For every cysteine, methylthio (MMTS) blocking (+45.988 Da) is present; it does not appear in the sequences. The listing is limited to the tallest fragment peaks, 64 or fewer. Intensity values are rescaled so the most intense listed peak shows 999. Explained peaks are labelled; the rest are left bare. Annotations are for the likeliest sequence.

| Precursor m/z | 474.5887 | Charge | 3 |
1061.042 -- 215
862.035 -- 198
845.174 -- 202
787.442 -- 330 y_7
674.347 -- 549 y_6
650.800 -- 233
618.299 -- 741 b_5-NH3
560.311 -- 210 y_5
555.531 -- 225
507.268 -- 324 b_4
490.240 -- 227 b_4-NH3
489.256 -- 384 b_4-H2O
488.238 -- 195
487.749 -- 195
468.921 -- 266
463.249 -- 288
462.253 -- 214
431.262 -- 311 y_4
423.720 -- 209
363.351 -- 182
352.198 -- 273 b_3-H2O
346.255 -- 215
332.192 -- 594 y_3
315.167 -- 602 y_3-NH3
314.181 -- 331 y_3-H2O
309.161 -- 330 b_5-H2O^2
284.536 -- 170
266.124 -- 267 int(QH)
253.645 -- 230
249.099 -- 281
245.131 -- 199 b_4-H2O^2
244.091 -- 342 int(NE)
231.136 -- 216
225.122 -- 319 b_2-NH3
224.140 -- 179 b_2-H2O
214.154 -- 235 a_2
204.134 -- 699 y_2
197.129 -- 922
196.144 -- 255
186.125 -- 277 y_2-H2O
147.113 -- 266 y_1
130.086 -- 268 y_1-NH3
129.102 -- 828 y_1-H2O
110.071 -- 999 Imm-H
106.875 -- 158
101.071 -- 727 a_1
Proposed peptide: QLQHQLNEVQGK
Assignment confidence: 99%
Also possible: none in contention
Molecular formula: C60H100N20O20; Calculated mass: 1420.7423 Da; Error: +1.4 ppm; Intensity explained: 68%; Cleavages seen: 8 of 11; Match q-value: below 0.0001; Precursor neutral mass: 1420.744 Da

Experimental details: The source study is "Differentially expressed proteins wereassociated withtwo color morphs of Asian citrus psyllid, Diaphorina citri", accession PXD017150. Organism(s): Diaphorina citri. Cleaved with trypsin. Note that the instrument was Q Exactive.